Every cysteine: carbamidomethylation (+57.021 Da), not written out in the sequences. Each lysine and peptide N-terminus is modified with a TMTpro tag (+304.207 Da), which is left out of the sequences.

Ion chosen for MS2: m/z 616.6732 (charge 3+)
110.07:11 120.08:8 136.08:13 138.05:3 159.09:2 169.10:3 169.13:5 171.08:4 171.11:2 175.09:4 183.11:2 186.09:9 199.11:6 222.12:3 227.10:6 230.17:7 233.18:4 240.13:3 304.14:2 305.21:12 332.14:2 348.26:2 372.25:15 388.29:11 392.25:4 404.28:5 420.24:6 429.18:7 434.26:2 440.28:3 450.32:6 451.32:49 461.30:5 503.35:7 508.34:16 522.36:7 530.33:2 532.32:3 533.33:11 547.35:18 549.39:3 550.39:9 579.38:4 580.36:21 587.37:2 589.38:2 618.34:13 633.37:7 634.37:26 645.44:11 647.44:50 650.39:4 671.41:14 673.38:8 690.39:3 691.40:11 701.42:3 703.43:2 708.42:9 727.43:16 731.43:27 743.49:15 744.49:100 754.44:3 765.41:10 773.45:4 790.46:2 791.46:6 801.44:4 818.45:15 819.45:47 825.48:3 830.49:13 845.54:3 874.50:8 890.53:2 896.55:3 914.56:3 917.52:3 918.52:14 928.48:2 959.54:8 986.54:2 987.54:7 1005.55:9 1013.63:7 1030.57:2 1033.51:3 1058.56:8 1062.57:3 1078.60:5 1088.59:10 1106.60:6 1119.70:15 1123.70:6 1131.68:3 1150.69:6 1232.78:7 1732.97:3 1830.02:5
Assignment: SPELVEAM[Oxidation]YGK (prob. 99%)
Modifications: oxidation on M8; Molecular formula: C70[13C]14H136N14[15N]4O25S; Bond coverage: 9 of 10; Order not fixed by the main ion series: P2-E3
Matched peaks:
136.08  immonium Y
305.21  cleaved tag
392.25  b1
451.32  y1
461.30  a2
508.34  y2
618.34  b3
671.41  y3
703.43  a4
731.43  b4
754.44  y4-CH4SO
825.48  y5-CH4SO
830.49  b5
959.54  b6
1030.57  b7
Probable co-eluting peptide: DLTGQVSTPPVK (3+), giving b2 533.33, y2 550.39, b3 634.37, y3 647.44, b4 691.40, y4 744.49, b5 819.45, y5 845.54, b6 918.52, b7 1005.55, b8 1106.60

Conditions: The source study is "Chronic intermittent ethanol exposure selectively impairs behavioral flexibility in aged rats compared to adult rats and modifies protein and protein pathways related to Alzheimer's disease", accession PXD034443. Origin (species): Rattus norvegicus. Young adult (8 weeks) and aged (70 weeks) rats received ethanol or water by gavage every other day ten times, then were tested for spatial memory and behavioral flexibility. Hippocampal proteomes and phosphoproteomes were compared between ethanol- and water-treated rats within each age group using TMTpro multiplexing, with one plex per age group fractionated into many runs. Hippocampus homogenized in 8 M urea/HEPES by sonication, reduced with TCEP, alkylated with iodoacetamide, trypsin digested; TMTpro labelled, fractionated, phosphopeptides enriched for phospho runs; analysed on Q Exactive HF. Cleaved with trypsin. Instrument for these spectra: Q Exactive HF.